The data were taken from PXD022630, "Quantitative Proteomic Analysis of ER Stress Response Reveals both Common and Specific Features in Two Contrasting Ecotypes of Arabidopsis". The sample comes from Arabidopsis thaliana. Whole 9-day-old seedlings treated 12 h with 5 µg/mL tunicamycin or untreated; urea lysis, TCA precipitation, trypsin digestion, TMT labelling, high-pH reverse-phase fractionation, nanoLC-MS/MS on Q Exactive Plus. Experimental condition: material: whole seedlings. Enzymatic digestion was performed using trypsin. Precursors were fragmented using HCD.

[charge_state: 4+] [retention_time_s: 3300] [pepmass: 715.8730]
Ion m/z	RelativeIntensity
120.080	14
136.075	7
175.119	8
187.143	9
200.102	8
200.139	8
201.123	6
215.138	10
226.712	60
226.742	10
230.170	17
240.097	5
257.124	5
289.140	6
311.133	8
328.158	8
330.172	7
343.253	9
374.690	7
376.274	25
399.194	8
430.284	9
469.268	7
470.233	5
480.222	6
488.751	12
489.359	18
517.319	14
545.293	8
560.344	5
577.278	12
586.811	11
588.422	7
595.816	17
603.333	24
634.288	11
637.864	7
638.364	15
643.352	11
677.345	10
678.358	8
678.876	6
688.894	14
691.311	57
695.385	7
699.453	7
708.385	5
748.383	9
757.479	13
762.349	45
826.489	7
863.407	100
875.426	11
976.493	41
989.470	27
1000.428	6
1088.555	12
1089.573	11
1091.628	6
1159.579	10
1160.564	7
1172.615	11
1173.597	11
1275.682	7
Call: [+229.1629]-TVSC[+57.0215]ADILTIAAQQAVNLAGGPSW[+31.9898]R [85%]; or none of these [15%]
Modifications: a TMT 6/10/11-plex tag on the N-terminus, carbamidomethylation on C4 and dioxidation on W24
Precursor error: -4.3 ppm
Share of listed intensity explained: 54%
Backbone bonds with an ion: 17 of 24
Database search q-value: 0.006
Measured neutral mass: 2859.463 Da
Order not shown by the fragments: T1-V2, T9-Q14, S23-W24
Ion assignments: y1 at 175.119 | internal LT-CO at 187.143 | internal AQ at 200.102 | internal LT at 215.138 | tag ion at 230.170 | internal QQ at 257.124 | y4^2 at 289.140 | internal AQQ at 328.158 | internal AAQQ at 399.194 | b2 at 430.284 | y3 at 480.222 | b3 at 517.319 | y4 at 577.278 | y5 at 634.288 | b4 at 677.345 | b4 isotope at 678.358 | y6 at 691.311 | b5 at 748.383 | y7 at 762.349 | b6 at 863.407 | y8 at 875.426 | b7 at 976.493 | y9 at 989.470 | y10 at 1088.555 | b8 at 1089.573 | y11 at 1159.579 | y11 isotope at 1160.564